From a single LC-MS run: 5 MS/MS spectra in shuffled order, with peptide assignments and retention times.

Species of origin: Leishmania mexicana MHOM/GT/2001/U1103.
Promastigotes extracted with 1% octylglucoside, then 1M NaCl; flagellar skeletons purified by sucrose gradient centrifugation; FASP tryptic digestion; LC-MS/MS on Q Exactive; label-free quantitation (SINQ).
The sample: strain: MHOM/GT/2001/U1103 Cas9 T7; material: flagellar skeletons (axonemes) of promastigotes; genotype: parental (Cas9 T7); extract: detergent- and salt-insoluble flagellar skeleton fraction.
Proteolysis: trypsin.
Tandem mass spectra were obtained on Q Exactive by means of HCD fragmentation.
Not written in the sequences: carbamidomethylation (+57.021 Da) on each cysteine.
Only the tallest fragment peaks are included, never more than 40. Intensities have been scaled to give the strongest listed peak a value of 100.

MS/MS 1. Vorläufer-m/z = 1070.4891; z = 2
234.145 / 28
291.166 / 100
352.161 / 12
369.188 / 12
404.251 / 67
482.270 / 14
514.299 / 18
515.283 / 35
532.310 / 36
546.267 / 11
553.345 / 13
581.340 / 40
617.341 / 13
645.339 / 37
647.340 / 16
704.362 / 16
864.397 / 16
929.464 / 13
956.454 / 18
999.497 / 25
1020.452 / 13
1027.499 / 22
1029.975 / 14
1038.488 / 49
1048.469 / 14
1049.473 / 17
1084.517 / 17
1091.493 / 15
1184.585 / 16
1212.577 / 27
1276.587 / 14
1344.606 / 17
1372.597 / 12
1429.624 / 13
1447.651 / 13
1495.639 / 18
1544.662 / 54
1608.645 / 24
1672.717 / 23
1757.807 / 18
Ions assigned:
y3: 291.166
y4: 404.251
b14-CH4SO: 1544.662
precursor-CH4SO²⁺: 1038.488
b5-CH4SO: 581.340
b5: 645.339
y5: 532.310
y5-NH3: 515.283
y2: 234.145
b11-CH4SO: 1212.577
b14: 1608.645
b15-CH4SO: 1672.717
b9-CH4SO: 1027.499
y14: 1495.639
y5-H2O: 514.299
b10-CH4SO: 1084.517
y10: 1049.473
y8: 864.397
y7: 704.362
y6: 647.340
b9: 1091.493
b11: 1276.587
b4-CH4SO: 482.270
b8: 1020.452
a5: 617.341
b13-CH4SO: 1429.624
b3-CH4SO: 369.188
b4: 546.267
Best hit: M[Oxidation]REIVSCQAGQCGN[Deamidated]QIGSK - confident, 99%
Recorded at 22.4 min

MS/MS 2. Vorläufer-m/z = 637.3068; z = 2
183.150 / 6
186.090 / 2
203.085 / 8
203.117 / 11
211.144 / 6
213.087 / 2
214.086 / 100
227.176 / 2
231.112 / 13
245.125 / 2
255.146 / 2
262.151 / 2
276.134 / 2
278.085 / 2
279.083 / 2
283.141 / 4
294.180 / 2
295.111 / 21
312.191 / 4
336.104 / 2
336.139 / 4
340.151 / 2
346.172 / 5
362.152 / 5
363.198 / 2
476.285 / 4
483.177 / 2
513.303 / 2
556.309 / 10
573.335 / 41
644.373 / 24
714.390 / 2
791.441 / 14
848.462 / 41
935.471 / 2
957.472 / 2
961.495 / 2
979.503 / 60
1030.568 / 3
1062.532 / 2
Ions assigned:
y9: 979.503
y5: 573.335
y8: 848.462
y6: 644.373
b2: 295.111
y7: 791.441
b2-CH4SO: 231.112
y5-NH3: 556.309
internal PL: 211.144
internal PL-CO: 183.150
b3-CH4SO: 362.152
y3-NH3: 346.172
y4: 476.285
internal PLT: 312.191
internal MGF: 336.139
internal M[Oxidation]MG: 336.104
internal M[Oxidation]M: 279.083
y9-H2O: 961.495
b4: 483.177
y2-NH3: 245.125
internal PLT-H2O: 294.180
y3: 363.198
internal GFA: 276.134
y2: 262.151
Best hit: FM[Oxidation]MGFAPLTSR - confident, 99%
Recorded at 58.4 min

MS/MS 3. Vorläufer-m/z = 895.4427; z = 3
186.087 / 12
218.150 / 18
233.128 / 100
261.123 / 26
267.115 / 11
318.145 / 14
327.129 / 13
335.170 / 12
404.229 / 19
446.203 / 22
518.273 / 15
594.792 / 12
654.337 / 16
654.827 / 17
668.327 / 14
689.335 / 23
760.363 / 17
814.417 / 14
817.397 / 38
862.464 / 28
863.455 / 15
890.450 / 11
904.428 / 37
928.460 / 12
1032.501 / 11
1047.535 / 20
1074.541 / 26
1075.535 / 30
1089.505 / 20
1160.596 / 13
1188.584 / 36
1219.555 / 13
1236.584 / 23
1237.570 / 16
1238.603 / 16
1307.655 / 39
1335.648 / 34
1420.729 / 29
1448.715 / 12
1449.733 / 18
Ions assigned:
a2: 233.128
a11: 1307.655
y8: 817.397
y9: 904.428
b10: 1188.584
b11: 1335.648
b7: 862.464
b9: 1074.541
b2: 261.123
y6: 689.335
y12: 1236.584
b4: 446.203
y11: 1089.505
y3: 404.229
y2: 218.150
y4: 518.273
b3: 318.145
b11²⁺: 668.327
internal PDN: 327.129
y12-NH3: 1219.555
b10²⁺: 594.792
internal GQ: 186.087
Best hit: PYGQLFRPDNFIFGQSGAGNNWAK - confident, 99%
Recorded at 68.1 min

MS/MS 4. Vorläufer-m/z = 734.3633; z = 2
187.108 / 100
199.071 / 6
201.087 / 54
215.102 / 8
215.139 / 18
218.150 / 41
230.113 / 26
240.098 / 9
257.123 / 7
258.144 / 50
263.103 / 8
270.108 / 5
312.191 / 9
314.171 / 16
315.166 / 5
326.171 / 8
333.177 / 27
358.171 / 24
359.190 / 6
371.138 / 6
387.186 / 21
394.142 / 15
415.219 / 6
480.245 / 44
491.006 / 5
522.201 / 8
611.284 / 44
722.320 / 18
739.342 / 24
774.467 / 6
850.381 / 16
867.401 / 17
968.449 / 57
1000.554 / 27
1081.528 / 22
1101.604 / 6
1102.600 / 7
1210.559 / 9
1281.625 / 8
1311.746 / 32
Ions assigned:
b2: 187.108
y8: 968.449
internal AE: 201.087
b3: 258.144
y4: 480.245
y5: 611.284
y2: 218.150
y3: 333.177
internal TQ: 230.113
internal TQQ: 358.171
y6: 739.342
y9: 1081.528
b4: 387.186
y6-NH3: 722.320
internal LT: 215.139
y7: 867.401
y7-NH3: 850.381
internal AEL: 314.171
internal MFD: 394.142
internal FD: 263.103
y11: 1281.625
internal QMFD: 522.201
internal QQ: 257.123
a4: 359.190
internal AELT: 415.219
y3-H2O: 315.166
Best hit: SVAELTQQMFDAK - confident, 99%
Recorded at 56.1 min

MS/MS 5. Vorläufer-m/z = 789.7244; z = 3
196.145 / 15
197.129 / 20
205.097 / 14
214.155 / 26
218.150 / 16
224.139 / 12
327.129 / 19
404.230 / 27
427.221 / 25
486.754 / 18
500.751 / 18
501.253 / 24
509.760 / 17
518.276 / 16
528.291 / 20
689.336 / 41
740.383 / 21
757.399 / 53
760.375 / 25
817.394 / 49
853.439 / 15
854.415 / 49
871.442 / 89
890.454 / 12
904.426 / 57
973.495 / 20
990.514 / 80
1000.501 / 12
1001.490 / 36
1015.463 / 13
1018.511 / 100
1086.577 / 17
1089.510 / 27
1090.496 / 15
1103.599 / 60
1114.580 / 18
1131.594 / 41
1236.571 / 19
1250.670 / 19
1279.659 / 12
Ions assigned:
b8: 1018.511
b7: 871.442
a8: 990.514
a9: 1103.599
y9: 904.426
b6: 757.399
b7-NH3: 854.415
y8: 817.394
y6: 689.336
b9: 1131.594
b8-NH3: 1001.490
y3: 404.230
y11: 1089.510
a2: 214.155
b7-H2O²⁺: 427.221
y7: 760.375
b4-NH3: 528.291
y12: 1236.571
internal PDN: 327.129
b8-H2O²⁺: 500.751
b8²⁺: 509.760
y2: 218.150
y4: 518.276
b7-H2O: 853.439
internal FG: 205.097
y10-NH3: 1015.463
b8-H2O: 1000.501
b2-H2O: 224.139
Best hit: QLFRPDNFIFGQSGAGNNWAK - confident, 99%
Recorded at 63.5 min